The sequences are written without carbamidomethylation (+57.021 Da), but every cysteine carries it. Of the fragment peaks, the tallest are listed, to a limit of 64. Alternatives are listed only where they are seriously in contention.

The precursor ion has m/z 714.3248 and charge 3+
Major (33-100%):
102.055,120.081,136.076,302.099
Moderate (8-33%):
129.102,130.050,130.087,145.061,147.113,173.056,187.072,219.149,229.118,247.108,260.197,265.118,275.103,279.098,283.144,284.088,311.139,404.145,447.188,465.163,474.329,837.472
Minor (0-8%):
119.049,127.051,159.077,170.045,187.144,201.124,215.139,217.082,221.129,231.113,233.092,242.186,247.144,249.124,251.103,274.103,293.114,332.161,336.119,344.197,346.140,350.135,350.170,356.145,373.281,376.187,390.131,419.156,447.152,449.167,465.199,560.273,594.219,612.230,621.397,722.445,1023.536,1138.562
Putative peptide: DGEYFVEYDGEN[Deamidated]TFTILK
Match probability: 0.99
Chemical formula: C98H137N19O35
Calculated mass: 2139.9524 Da
Mass error: +0.1 ppm
Bonds covered: 13 of 17
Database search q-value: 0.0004
Neutral mass: 2139.953 Da
Ions assigned: 147.113 y1, 260.197 y2, 373.281 y3, 187.144 y3++, 474.329 y4, 621.397 y5, 722.445 y6, 837.472 y7, 1023.536 y9, 1138.562 y10, 173.056 b2, 302.099 b3, 465.163 b4, 612.230 b5, 129.102 y1-H2O, 130.087 y1-NH3, 242.186 y2-H2O, 284.088 b3-H2O, 447.152 b4-H2O, 594.219 b5-H2O, 145.061 a2, 274.103 a3, 159.077 GE-CO internal, 187.072 GE internal, 201.124 VE-CO internal, 215.139 TI internal, 217.082 N[Deamidated]T internal, 219.149 FV-CO internal, 221.129 TF-CO internal, 229.118 VE internal, 231.113 TF-H2O internal, 247.144 FV internal, 249.124 TF internal, 251.103 YD-CO internal, 265.118 EY-CO internal, 275.103 EY-H2O internal, 279.098 YD internal, 283.144 YF-CO internal, 293.114 EY internal, 311.139 YF internal, 332.161 TFT-H2O internal, 336.119 YDG internal, 350.135 GEY internal, 350.170 TFT internal, 376.187 FVE internal, 465.199 N[Deamidated]TFT internal, 102.055 immonium E, 120.081 immonium F, 136.076 immonium Y

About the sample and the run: Sample origin: Rattus norvegicus. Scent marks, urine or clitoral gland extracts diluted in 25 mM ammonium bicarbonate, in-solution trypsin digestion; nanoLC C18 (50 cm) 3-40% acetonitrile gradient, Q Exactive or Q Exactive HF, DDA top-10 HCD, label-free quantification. Conditions of this sample: method: nanoLC-MS/MS, data-dependent acquisition, label-free. The proteins were cleaved with trypsin.